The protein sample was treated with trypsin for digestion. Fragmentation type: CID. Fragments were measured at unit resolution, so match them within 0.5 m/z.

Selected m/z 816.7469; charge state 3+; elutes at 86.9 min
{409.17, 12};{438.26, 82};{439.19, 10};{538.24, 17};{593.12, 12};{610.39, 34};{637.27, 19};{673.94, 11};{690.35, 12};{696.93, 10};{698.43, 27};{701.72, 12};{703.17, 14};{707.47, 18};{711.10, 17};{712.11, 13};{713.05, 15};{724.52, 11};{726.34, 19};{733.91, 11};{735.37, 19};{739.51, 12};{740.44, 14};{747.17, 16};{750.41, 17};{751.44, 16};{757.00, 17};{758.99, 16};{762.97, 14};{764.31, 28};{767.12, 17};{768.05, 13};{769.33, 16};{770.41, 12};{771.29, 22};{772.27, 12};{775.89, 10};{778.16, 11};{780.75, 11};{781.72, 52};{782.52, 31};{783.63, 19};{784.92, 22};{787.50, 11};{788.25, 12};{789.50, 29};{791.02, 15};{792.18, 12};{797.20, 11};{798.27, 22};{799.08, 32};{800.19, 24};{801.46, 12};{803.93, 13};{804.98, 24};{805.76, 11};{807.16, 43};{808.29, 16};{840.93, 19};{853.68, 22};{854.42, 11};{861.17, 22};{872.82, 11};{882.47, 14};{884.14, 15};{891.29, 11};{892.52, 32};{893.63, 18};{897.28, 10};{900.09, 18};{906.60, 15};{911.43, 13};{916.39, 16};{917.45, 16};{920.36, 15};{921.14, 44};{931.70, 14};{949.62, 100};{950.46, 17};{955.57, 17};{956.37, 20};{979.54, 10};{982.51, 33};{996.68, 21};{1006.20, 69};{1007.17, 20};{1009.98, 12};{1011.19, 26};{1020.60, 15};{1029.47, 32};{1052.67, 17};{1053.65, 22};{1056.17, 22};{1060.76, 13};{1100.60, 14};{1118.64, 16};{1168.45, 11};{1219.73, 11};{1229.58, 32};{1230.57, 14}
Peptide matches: {"VEDIAQEVAADQTVASALVEAYR": "90%"}
Modified residues: none
Elemental formula: C105H170N28O39
Bonds covered: 8 of 22
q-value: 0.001
Neutral mass: 2447.219 Da
Explained peaks:
ion	m/z
y3+	409.17
y4+	538.24
y5+	637.27
y6+	750.41
y9+	979.54
y19++	996.68
b9+	955.57
b14++	735.37
b18++	906.60
b20++	1020.60
b21++	1056.17